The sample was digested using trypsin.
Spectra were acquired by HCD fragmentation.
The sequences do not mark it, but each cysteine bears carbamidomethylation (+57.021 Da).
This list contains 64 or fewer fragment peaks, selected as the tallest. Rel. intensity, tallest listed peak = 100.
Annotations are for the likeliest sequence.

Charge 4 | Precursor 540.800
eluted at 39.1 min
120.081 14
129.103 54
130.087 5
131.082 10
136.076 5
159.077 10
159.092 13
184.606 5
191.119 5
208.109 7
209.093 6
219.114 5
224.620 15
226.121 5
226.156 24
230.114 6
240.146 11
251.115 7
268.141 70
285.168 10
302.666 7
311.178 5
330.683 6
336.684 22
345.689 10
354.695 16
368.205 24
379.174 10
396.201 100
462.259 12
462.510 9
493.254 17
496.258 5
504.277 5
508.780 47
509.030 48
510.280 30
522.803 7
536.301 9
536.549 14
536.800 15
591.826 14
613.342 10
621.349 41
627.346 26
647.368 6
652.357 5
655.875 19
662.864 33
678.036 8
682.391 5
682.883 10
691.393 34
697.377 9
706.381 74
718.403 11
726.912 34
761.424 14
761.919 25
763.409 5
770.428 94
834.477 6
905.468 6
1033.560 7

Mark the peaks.
496.26 y3+ | 652.36 y4+ | 655.88 y9++ | 691.39 y10++ | 726.91 y11++ | 770.43 y12++ | 834.48 y13++ | 268.14 b2+ | 396.20 b3+ | 493.25 b4+ | 621.35 b5+ | 311.18 b5++ | 354.70 b6++ | 129.10 y1-H2O+ | 130.09 y1-NH3+ | 1033.56 y7-NH3+ | 647.37 y9-NH3++ | 682.39 y10-H2O++ | 682.88 y10-NH3++ | 718.40 y11-NH3++ | 761.42 y12-H2O++ | 761.92 y12-NH3++ | 251.12 b2-NH3+ | 379.17 b3-NH3+ | 302.67 b5-NH3++ | 345.69 b6-H2O++ | 240.15 a2+ | 368.21 a3+ | 536.30 p-H2O++++ | 536.55 p-NH3++++ | 131.08 int. SA-CO | 159.08 int. SA | 191.12 int. AF-CO | 219.11 int. AF | 226.12 int. QP | 226.16 int. PK | 230.11 int. SAA | 285.17 int. RQ | 120.08 F immonium | 136.08 Y immonium | 159.09 W immonium | 536.80 p-NH3++++ iso1

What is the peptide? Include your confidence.
(-17.03)-QRQPKSAAFLLRERYWK, very likely, 90%

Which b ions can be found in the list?
b2, b3, b4, b5 and b6.